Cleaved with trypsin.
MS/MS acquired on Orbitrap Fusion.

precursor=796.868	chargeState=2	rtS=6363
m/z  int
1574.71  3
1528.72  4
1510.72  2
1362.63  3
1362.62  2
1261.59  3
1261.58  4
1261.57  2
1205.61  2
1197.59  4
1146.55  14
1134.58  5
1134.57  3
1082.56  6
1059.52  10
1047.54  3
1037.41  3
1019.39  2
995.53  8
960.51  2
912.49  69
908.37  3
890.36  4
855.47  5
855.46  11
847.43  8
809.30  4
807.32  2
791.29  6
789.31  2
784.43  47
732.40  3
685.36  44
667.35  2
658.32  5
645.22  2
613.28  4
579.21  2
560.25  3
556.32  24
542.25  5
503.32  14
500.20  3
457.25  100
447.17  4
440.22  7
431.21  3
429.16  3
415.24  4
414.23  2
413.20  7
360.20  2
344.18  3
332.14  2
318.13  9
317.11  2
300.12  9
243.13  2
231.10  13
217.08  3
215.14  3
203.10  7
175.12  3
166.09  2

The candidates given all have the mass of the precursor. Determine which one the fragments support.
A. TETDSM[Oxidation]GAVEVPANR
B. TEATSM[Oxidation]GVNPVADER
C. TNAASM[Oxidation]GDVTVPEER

It's A: TETDSM[Oxidation]GAVEVPANR. Matched b and y ion counts: 18 for A, 3 for B and 1 for C.

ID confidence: very high
Ion assignments:
ion	m/z
y1	175.12
y3	360.20
y4	457.25
y5	556.32
y6	685.36
y7	784.43
y8	855.47
y9	912.49
y10	1059.52
y11	1146.55
y12	1261.59
y13	1362.63
b2	231.10
b3	332.14
b4	447.17
b8	809.30
b9	908.37
b10	1037.41
y4-NH3	440.22
y6-H2O	667.35
y10-CH4SO	995.53
y11-CH4SO	1082.56
y12-CH4SO	1197.59
b4-H2O	429.16
b8-H2O	791.29
b9-H2O	890.36
b10-H2O	1019.39
a2	203.10
int(TD)	217.08